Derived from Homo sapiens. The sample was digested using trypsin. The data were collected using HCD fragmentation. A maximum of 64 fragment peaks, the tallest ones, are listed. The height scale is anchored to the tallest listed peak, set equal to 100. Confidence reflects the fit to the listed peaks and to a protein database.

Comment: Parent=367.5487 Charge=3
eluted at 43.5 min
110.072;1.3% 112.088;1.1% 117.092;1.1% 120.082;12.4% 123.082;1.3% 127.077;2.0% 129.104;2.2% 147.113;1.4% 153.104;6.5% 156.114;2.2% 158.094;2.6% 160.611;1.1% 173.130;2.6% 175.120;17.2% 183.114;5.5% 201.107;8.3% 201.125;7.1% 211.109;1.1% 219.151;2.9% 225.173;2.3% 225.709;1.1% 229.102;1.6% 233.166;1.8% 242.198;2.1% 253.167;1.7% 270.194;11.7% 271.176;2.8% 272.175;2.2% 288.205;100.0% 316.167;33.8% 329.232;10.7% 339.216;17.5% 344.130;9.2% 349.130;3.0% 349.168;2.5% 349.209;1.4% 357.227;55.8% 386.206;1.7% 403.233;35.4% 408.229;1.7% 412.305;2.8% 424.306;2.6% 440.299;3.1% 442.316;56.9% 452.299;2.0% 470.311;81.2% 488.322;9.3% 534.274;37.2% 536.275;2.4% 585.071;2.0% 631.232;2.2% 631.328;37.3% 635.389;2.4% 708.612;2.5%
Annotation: 175.120 y1; 288.205 y2; 403.233 y3; 534.274 y4; 631.328 y5; 316.167 y5++; 270.194 b2; 357.227 b3; 470.311 b4; 158.094 y1-NH3; 271.176 y2-NH3; 386.206 y3-NH3; 253.167 b2-NH3; 339.216 b3-H2O; 452.299 b4-H2O; 242.198 a2; 329.232 a3; 442.316 a4; 173.130 int(LS-CO); 183.114 int(LS-H2O); 201.107 int(PM-CO); 201.125 int(LS); 229.102 int(PM); 344.130 int(PMD); 112.088 imm(R-NH3)
ID: RLSLPMDIR - 0.99
Modifications: none
Molecular formula: C47H85N15O13S
Error: +6.4 ppm
Share of listed intensity explained: 87%
Cleavages seen: 7 of 8
Measured neutral mass: 1099.624 Da